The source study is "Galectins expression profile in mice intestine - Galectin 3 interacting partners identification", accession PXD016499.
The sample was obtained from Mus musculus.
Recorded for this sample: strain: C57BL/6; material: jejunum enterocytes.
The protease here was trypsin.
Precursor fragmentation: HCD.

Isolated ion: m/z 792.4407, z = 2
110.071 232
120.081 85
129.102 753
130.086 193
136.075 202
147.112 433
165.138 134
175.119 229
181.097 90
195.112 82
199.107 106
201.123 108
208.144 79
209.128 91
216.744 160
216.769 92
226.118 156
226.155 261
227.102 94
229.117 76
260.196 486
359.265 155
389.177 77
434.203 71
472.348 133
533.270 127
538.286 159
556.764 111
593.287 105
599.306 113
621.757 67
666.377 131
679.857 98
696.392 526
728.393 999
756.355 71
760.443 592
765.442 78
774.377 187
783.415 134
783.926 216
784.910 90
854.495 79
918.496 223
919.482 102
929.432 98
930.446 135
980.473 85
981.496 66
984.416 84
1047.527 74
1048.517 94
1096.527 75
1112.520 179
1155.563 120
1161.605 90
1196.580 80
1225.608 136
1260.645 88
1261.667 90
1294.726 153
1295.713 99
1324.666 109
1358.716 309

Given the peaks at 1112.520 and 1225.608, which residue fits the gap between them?
The difference is 113.088, which corresponds to leucine or isoleucine (L/I), residue mass 113.084.

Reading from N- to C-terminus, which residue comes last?
Lysine, i.e. K.

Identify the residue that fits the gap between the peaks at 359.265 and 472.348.
Spacing 113.083 -> leucine or isoleucine (L/I), residue mass 113.084.

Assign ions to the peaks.
y1 147.112, y2 260.196, y3 359.265, y4 472.348, y8 918.496, y9 1047.527, y11 1261.667, y12 1358.716, y12^2+ 679.857, y13^2+ 728.393, b2 226.155, b6 666.377, b10 1112.520, b10^2+ 556.764, b11 1225.608, b12 1324.666, y1-18 129.102, y1-17 130.086, y8-64 854.495, y12-64 1294.726, y13-64^2+ 696.392, b2-18 208.144, b2-17 209.128, b9-17 980.473, b11-64 1161.605, prec-17^2+ 783.926, internal PT-18 181.097, internal PP 195.112, internal PT 199.107, internal DI-28 201.123, internal EP 227.102, internal DI 229.117, internal PPTLE 538.286

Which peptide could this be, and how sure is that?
{"KPPTLEPSM(ox)DIVLK": "99%"}

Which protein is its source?
Ribosome-binding protein 1 (Rrbp1, Q99PL5), residues 1299 to 1312.

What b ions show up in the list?
b2, b6, b10, b11 and b12.